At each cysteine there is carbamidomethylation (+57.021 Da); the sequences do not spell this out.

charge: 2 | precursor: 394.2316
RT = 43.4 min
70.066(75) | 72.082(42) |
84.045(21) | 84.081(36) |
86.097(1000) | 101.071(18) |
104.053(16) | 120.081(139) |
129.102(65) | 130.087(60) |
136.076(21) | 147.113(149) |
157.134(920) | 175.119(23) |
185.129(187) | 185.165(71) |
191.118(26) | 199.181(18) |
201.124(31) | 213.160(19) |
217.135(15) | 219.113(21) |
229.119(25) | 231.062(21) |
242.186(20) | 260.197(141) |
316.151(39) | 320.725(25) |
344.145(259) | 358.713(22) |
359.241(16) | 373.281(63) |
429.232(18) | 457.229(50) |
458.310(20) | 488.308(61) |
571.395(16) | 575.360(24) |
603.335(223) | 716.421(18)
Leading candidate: ALDDLLK
ID confidence: firm
Mods: none | Monoisotopic mass: 786.4487 Da | Share of listed intensity explained: 83% | Bond coverage: 6 of 6 | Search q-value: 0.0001
Fragment ions:
84.08	immonium K-NH3
86.10	immonium L/I
129.10	y1-H2O
130.09	y1-NH3
147.11	y1
157.13	a2
185.13	b2
201.12	int(LD-CO)
229.12	int(LD)
231.06	int(DD)
242.19	y2-H2O
260.20	y2
344.15	int(LDD)
358.71	y6^2
373.28	y3
457.23	int(LDDL)
488.31	y4
603.34	y5
716.42	y6

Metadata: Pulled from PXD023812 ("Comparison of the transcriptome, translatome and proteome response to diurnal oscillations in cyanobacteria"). The sample material stems from Synechocystis sp. PCC 6803 substr. GT-I. The sample: strain: PCC 6803 substrain GT-I; material: cells; medium: BG-11; setting: turbidostat photobioreactor, artificial day-night light regime, 7% CO2. Digestion protease: trypsin. Precursors were fragmented using HCD; instrument: Q Exactive HF.